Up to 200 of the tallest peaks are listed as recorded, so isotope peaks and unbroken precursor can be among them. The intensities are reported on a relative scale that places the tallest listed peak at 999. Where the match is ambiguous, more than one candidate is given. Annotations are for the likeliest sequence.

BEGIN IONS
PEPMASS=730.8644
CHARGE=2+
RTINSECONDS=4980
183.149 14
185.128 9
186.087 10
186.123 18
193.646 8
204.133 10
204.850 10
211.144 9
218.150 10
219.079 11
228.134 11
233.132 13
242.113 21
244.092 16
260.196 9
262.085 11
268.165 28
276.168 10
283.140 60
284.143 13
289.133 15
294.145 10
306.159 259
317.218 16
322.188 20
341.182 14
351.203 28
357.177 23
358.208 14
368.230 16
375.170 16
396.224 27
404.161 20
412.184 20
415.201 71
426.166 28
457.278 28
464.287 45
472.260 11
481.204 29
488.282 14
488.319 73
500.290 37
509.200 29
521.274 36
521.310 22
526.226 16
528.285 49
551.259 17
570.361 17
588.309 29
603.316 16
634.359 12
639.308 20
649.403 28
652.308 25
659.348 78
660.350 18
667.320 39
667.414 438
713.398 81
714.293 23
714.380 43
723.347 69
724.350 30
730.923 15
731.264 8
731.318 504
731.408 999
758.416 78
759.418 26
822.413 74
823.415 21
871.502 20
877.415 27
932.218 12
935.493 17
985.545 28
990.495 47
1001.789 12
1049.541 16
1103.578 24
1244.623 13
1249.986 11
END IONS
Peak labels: 551.259 -> y(5), 652.308 -> y(6), 723.347 -> y(7), 822.413 -> y(8), 935.493 -> y(9), 1049.541 -> y(10), 244.092 -> b(3), 412.184 -> b(5), 526.226 -> b(6), 639.308 -> b(7), 588.309 -> y(6)-CH4SO, 659.348 -> y(7)-CH4SO, 758.416 -> y(8)-CH4SO, 871.502 -> y(9)-CH4SO, 985.545 -> y(10)-CH4SO, 509.200 -> b(6)-NH3, 660.350 -> y(7)-CH4SO iso1, 724.350 -> y(7) iso1, 759.418 -> y(8)-CH4SO iso1, 823.415 -> y(8) iso1
Likeliest peptide: AGDPANLVATSAM[+15.9949]AR - 0.90
Modified residues: oxidation on M13 | Molecular formula: C59H101N19O22S | Calculated monoisotopic mass: 1459.7089 Da | Backbone bonds with an ion: 7 of 14 | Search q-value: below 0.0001 | Protein match: UDP-glucose 4-epimerase (galE, Q8KGE4) | Location: 282-296 | Neutral mass: 1459.714 Da | Order not shown by the fragments: A1-D3, P4-A5, S11-R15

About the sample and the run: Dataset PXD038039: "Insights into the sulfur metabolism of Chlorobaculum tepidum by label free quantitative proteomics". The specimen is from Chlorobaculum tepidum TLS. Sample details: material: whole cell lysate; time: 40 hours post incubation. Digestion: trypsin. Note that fragmentation was by HCD.